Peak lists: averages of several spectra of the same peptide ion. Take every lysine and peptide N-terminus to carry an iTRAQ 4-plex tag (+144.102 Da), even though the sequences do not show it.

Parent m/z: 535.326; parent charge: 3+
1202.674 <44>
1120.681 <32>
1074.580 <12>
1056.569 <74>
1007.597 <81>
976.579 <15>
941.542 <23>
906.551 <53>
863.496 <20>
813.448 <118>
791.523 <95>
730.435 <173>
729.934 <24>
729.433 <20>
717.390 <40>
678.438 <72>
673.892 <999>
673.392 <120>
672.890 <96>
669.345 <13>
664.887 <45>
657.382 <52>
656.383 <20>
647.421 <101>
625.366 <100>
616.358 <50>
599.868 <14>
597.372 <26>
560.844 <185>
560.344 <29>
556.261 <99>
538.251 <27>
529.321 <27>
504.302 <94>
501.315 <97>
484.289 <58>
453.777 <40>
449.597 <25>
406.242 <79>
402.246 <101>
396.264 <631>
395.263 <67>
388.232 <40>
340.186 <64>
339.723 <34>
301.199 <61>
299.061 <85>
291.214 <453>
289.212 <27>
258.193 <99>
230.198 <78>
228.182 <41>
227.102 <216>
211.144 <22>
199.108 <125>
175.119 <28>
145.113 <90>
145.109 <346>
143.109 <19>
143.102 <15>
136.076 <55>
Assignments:
y1 +K	291.214
y2 +D	406.242
y3 +K	678.438
y3^2	339.723
y4 +L	791.523
y4^2	396.264
y5 +D	906.551
y5^2	453.777
y6 +T	1007.597
y6^2	504.302
y7 +I	1120.681
y7^2	560.844
y8^2 +E	625.366
y9^2 +P	673.892
y9^3	449.597
b1 +L	258.193
b3 +PE	484.289
b4 +I	597.372
b6 +TD	813.448
b8^2 +LK	599.868
b9^2 +D	657.382
y2-H2O	388.232
y8-H2O^2	616.358
y9-H2O^2	664.887
a1	230.198
p-H2O^3	529.321
int PE-CO	199.108
int PE	227.102
int PEI	340.186
int DLK	501.315
int PEITD	556.261
int PEITDL	669.345
intact tag	145.109
Top candidate: LPEITDLKDK
Conf.: 0.99
Modifications: only the fixed ones | Molecular formula: C64[13C]9H126N15[15N]3O21 | Calculated mass: 1602.9558 Da | Bonds covered: 9 of 9

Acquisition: The sample under study is from Plasmodium falciparum. Fragmentation was carried out by HCD.